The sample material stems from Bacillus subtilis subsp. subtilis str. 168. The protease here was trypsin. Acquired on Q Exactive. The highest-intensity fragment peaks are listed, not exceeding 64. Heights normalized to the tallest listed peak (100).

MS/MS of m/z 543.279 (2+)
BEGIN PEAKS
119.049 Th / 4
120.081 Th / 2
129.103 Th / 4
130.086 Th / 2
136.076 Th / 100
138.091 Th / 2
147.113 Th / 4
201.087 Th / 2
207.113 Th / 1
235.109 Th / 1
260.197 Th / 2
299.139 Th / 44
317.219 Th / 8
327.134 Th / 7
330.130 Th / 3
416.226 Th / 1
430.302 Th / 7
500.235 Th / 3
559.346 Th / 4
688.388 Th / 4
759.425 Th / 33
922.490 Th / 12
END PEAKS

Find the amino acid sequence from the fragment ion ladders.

The neutral mass is 1084.543 Da for the 2+ precursor at m/z 543.279.

The y series goes from the C-terminus, and its starting value is water plus a proton (19.018):
y1 147.113: +128.095 = K
y2 260.197: +113.084 = L/I
y3 317.219: +57.022 = G
y4 430.302: +113.083 = L/I
y5 559.346: +129.044 = E
y6 688.388: +129.042 = E
y7 759.425: +71.037 = A
y8 922.490: +163.065 = Y
From the final y ion to the whole peptide (MH+): 163.06 = Y

Match = YYAEELGLK, mass (calc.) = 1084.544 Da. The ladders do not distinguish L from I.

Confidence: near certain
Explained peaks: 129.103 is y1-H2O, 130.086 is y1-NH3, 136.076 is immonium Y, 147.113 is y1, 201.087 is internal AE, 207.113 is internal YA-CO, 235.109 is internal YA, 260.197 is y2, 299.139 is a2, 317.219 is y3, 327.134 is b2, 330.130 is internal AEE, 430.302 is y4, 559.346 is y5, 688.388 is y6, 759.425 is y7, 922.490 is y8